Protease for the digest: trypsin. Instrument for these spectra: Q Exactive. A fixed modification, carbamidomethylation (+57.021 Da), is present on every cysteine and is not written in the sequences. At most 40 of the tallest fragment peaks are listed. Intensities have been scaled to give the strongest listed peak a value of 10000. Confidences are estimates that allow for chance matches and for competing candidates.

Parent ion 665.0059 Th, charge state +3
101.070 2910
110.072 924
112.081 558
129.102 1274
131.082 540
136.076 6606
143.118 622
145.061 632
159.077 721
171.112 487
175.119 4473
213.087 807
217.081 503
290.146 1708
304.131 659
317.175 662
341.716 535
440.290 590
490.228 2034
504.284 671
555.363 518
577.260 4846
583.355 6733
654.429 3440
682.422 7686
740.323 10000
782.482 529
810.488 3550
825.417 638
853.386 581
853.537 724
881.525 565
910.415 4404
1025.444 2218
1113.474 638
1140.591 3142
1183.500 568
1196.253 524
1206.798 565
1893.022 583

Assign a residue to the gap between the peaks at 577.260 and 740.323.
Gap: 163.063 | Match: tyrosine (Y) | Residue mass: 163.063

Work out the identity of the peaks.
175.119,y_1
290.146,y_2
490.228,y_4
577.260,y_5
740.323,y_6
910.415,y_8
1025.444,y_9
1183.500,y_11
583.355,b_5
682.422,b_6
341.716,b_6++
810.488,b_7
881.525,b_8
1140.591,b_11
555.363,a_5
654.429,a_6
131.082,int AS-CO
143.118,int AV-CO
159.077,int AS
171.112,int AV
101.070,imm(Q)
136.076,imm(Y)

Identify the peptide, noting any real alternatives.
  IRELAVQASN(+0.98)GIYSAEDR - confident

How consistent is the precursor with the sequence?
Since the calculated m/z is 665.0044, the error works out to +2.3 ppm.

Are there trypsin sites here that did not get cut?
1; cleavage was missed after R2.